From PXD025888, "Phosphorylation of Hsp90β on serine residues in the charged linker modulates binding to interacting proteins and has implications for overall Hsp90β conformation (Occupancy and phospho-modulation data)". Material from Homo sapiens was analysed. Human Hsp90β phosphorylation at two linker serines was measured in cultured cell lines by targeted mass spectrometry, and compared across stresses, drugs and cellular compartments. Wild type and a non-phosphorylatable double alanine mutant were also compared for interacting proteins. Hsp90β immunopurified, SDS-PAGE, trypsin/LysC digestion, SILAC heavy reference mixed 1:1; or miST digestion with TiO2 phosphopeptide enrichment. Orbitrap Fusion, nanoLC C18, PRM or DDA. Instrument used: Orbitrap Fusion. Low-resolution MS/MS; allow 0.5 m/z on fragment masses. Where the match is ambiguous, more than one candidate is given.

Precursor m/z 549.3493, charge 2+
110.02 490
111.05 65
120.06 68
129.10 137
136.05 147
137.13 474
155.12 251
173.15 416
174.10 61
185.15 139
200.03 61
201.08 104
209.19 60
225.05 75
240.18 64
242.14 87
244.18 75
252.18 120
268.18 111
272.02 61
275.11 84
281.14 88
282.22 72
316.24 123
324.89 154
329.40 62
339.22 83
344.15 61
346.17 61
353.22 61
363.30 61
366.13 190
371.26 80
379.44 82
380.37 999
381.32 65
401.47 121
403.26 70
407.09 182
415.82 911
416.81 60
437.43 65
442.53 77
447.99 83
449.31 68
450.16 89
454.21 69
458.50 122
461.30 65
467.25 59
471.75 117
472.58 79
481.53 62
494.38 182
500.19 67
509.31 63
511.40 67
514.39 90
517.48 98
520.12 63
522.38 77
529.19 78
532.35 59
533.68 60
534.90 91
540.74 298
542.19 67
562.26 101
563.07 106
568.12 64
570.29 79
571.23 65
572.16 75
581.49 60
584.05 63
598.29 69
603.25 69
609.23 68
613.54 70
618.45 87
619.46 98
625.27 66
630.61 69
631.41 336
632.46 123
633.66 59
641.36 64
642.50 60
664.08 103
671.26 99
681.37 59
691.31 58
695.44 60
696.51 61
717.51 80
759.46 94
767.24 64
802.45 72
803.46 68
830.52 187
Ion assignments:
mz,ion
155.12,y1 +K[Label:13C(6)15N(2)]
339.22,y3 +AI
467.25,y4 +Q
717.51,y6 +IH
494.38,b4
631.41,b5 +H
759.46,b6 +Q
380.37,b6++
137.13,y1-H2O
363.30,b3-H2O
240.18,a2
353.22,a3
268.18,b2 or y2
415.82,y7++ or b7++
830.52,y7 or b7
110.02,immonium H
632.46,b5 isotope
Suggested sequence: R[Label:13C(6)15N(4)]TIIHQAIK[Label:13C(6)15N(2)] 0.95
Calculated monoisotopic mass: 1096.6836 Da | Precursor mass error: +0.4 ppm | Intensity explained: 38% | Measured neutral mass: 1096.684 Da